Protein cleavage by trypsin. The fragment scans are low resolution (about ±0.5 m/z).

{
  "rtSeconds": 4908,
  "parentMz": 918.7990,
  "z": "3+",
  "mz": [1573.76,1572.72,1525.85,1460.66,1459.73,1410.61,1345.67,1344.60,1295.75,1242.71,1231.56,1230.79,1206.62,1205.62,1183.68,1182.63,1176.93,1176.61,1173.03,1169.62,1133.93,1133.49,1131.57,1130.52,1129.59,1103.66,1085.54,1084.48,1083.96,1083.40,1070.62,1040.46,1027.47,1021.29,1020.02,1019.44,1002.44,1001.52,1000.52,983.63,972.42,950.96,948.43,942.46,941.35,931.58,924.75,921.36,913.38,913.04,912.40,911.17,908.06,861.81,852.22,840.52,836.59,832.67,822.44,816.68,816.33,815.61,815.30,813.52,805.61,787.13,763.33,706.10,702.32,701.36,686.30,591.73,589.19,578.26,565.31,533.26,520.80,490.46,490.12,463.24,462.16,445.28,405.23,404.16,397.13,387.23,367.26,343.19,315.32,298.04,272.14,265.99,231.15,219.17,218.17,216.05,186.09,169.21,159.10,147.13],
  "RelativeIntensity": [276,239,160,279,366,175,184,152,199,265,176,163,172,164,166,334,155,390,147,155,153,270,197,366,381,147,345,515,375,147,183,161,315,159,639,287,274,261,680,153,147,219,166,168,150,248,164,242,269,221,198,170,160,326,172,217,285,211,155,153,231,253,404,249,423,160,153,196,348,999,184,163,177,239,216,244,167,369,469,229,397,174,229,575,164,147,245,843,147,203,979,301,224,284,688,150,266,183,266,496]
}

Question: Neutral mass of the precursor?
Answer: Neutral mass: 2753.375 Da; formula: (m/z − 1.00728) × 3.

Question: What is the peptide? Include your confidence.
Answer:
#1 GDVAFVKHQTVLDNTEGKNPAEWAK, probability 99%

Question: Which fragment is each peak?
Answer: {"147.13": "y1", "218.17": "y2", "404.16": "y3", "533.26": "y4", "701.36": "y6", "815.30": "y7", "1000.52": "y9", "1129.59": "y10", "565.31": "y10 2+", "1344.60": "y12", "1459.73": "y13", "1572.72": "y14", "787.13": "y14 2+", "836.59": "y15 2+", "950.96": "y17 2+", "1019.44": "y18 2+", "1083.96": "y19 2+", "1206.62": "y21 2+", "861.81": "y23 3+", "272.14": "b3", "343.19": "b4", "490.12": "b5", "1182.63": "b11", "1295.75": "b12", "706.10": "b13 2+", "813.52": "b15 2+", "1027.47": "b19 2+", "387.23": "y3-NH3", "591.73": "y16 3+ or b11 2+", "913.04": "prec-H2O 3+", "159.10": "Imm-W", "702.32": "y6 13C", "1001.52": "y9 13C", "1183.68": "b11 13C", "1460.66": "y13 13C", "1573.76": "y14 13C"}